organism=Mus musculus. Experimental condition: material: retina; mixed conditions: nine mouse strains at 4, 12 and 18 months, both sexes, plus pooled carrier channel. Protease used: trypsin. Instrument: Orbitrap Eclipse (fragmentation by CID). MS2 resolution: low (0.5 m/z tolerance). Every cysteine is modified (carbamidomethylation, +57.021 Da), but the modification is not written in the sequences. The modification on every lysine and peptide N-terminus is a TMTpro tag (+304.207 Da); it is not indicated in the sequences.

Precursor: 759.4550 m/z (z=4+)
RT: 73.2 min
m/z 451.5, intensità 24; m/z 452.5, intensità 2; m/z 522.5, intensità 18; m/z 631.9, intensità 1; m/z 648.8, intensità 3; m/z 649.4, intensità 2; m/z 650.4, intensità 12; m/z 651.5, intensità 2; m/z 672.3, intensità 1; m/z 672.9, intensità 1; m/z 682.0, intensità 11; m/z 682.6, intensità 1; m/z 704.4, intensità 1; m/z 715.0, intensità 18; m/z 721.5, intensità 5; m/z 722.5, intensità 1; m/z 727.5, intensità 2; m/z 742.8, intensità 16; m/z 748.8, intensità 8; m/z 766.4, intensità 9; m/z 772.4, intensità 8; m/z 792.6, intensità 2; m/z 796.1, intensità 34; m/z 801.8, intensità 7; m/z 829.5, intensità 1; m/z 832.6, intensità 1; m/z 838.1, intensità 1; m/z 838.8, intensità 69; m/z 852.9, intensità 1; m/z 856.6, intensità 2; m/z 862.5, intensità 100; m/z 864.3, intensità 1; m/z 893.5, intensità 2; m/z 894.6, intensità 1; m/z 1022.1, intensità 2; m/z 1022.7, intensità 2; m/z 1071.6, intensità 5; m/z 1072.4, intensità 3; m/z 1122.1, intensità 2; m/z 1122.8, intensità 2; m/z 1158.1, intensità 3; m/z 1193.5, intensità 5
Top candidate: QKYPHLQVIGGNVVTAAQAK (confidence 0.99)
Chemical formula: C119[13C]21H231N31[15N]6O36 | Mass error: -0.0 ppm | Matched intensity: 88% | Bond coverage: 8 of 19 | Protein: Inosine-5'-monophosphate dehydrogenase 1 (Impdh1, P50096) | Observed mass: 3033.791 Da | Order not fixed by the main ion series: Q1-N12
Peak identities:
| m/z | ion |
|---|---|
| 451.5 | y1 |
| 452.5 | y1 M+1 |
| 522.5 | y2 |
| 648.8 | b12+++ |
| 650.4 | y3 |
| 651.5 | y3 M+1 |
| 682.0 | b13+++ |
| 715.0 | b14+++ |
| 721.5 | y4 |
| 722.5 | y4 M+1 |
| 748.8 | b15+++ |
| 766.4 | y13++ or b16-H2O+++ |
| 772.4 | b16+++ |
| 796.1 | b17+++ |
| 838.8 | b18+++ |
| 862.5 | b19+++ |
| 893.5 | y6 |
| 894.6 | y6 M+1 |
| 1022.1 | b13++ |
| 1071.6 | b14++ |
| 1122.1 | b15++ |
| 1158.1 | b16++ |
| 1193.5 | b17++ |